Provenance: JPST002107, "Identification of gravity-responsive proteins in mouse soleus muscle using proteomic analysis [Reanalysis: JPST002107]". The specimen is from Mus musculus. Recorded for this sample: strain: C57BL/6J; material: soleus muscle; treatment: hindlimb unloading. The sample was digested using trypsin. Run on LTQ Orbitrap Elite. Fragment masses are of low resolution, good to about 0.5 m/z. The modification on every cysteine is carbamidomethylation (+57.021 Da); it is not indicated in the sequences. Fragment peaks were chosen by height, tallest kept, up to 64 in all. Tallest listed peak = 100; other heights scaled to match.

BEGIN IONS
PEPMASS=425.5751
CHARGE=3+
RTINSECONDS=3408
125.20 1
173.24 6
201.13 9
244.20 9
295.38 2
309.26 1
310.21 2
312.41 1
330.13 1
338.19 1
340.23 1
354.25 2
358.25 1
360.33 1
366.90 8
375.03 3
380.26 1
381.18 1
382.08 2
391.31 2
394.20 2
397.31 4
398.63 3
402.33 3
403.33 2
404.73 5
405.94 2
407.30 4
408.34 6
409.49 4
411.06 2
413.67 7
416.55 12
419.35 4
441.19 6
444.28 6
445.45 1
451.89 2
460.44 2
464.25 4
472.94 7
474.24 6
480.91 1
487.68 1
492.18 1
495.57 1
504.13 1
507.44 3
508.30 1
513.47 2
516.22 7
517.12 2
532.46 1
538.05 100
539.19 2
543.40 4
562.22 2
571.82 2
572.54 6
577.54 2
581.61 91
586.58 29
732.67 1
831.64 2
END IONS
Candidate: LSFRLDVAEPK - very strong
Mods: none; Explained intensity: 62%; From protein: Obscurin (Obscn, A2AAJ9)
Assignments: y2 244.20, y4 444.28, y5 543.40, y8(2+) 464.25, y9(2+) 538.05, y10(2+) 581.61, b2 201.13, b6(2+) 366.90, b7(2+) 416.55, b9(2+) 516.22, a2 173.24, y4 M+1 445.45